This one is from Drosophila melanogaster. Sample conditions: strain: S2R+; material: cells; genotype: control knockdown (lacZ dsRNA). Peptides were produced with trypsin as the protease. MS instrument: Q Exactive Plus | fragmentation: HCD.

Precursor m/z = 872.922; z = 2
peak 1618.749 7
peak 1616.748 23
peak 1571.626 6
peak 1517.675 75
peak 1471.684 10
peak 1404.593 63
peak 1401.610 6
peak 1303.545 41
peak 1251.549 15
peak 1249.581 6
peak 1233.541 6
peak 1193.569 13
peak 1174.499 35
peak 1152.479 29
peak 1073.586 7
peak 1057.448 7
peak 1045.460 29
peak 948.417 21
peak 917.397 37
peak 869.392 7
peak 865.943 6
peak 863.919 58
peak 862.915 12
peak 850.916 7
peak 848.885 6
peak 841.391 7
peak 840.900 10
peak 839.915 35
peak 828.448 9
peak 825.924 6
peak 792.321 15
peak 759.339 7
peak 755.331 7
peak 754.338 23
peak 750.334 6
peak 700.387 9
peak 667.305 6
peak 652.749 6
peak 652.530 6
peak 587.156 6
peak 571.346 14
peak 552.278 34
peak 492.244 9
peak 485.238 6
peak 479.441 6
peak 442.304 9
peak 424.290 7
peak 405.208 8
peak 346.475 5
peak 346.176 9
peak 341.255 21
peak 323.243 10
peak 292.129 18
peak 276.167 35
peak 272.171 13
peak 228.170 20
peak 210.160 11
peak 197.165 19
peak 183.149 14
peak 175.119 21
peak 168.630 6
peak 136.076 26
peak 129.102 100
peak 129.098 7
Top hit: KVLTEEQYSDFETR [confident]
PTMs: none
Chemical formula: C76H117N19O28
Intensity explained: 60%
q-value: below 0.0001
Measured neutral mass: 1743.829 Da
Order not shown by the fragments: none
Fragment assignments:
m/z 175.119: y1+
m/z 276.167: y2+
m/z 405.208: y3+
m/z 552.278: y4+
m/z 667.305: y5+
m/z 754.338: y6+
m/z 917.397: y7+
m/z 1045.460: y8+
m/z 1174.499: y9+
m/z 1303.545: y10+
m/z 1404.593: y11+
m/z 1517.675: y12+
m/z 759.339: y12++
m/z 1616.748: y13+
m/z 228.170: b2+
m/z 341.255: b3+
m/z 442.304: b4+
m/z 571.346: b5+
m/z 700.387: b6+
m/z 828.448: b7+
m/z 1193.569: b10+
m/z 750.334: y12-H2O++
m/z 210.160: b2-H2O+
m/z 323.243: b3-H2O+
m/z 424.290: b4-H2O+
m/z 863.919: precursor-H2O++
m/z 292.129: int QY
m/z 136.076: immonium Y